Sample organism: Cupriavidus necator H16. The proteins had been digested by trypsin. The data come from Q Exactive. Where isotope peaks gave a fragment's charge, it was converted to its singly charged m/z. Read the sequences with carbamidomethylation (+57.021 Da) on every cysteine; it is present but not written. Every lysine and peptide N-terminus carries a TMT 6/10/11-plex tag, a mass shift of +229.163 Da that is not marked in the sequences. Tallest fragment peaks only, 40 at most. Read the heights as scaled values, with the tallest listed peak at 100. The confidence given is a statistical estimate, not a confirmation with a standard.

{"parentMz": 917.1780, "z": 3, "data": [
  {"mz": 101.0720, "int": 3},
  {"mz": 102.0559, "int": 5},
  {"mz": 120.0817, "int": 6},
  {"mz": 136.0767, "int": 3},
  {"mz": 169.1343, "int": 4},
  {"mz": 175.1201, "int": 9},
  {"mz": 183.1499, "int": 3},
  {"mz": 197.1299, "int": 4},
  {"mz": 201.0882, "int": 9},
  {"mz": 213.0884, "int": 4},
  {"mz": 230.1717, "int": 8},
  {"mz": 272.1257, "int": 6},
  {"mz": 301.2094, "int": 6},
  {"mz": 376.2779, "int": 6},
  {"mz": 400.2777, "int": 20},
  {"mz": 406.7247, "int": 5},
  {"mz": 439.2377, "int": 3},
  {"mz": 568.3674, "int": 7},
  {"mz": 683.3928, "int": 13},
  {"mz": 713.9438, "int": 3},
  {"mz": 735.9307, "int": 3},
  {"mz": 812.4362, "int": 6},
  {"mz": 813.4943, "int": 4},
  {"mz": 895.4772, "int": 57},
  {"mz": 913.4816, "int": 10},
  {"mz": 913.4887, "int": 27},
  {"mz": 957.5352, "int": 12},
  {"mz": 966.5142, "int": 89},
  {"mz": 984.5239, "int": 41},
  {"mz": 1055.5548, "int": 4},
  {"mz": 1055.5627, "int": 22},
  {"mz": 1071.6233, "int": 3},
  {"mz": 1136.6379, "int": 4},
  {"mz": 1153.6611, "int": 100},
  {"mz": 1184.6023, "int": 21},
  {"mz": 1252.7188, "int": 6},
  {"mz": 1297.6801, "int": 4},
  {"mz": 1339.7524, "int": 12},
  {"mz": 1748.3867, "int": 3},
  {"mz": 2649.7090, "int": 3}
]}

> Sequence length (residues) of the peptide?
Its length is 25 residues.

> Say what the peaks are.
m/z 175.1201: y1 +R
m/z 813.4943: y7
m/z 957.5352: y9 +GS
m/z 1153.6611: y11 +PV
m/z 1252.7188: y12 +V
m/z 1339.7524: y13 +S
m/z 301.2094: b1 +A
m/z 400.2777: b2 +V
m/z 568.3674: b4 +PA
m/z 683.3928: b5 +D
m/z 812.4362: b6 +E
m/z 913.4816: b7 +T
m/z 984.5239: b8 +A
m/z 1055.5548: b9 +A
m/z 1184.6023: b10 +E
m/z 1297.6801: b11 +L
m/z 1136.6379: y11-NH3
m/z 895.4772: b7-H2O
m/z 966.5142: b8-H2O
m/z 169.1343: internal VP-CO
m/z 197.1299: internal VP
m/z 201.0882: internal AE
m/z 272.1257: internal AAE
m/z 102.0559: immonium E
m/z 230.1717: intact tag

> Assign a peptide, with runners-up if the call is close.
AVPADETAAELLSVPVGSPLLSVER - 99%

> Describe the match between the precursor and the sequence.
m/z (calc) = 917.1777; error = +0.3 ppm.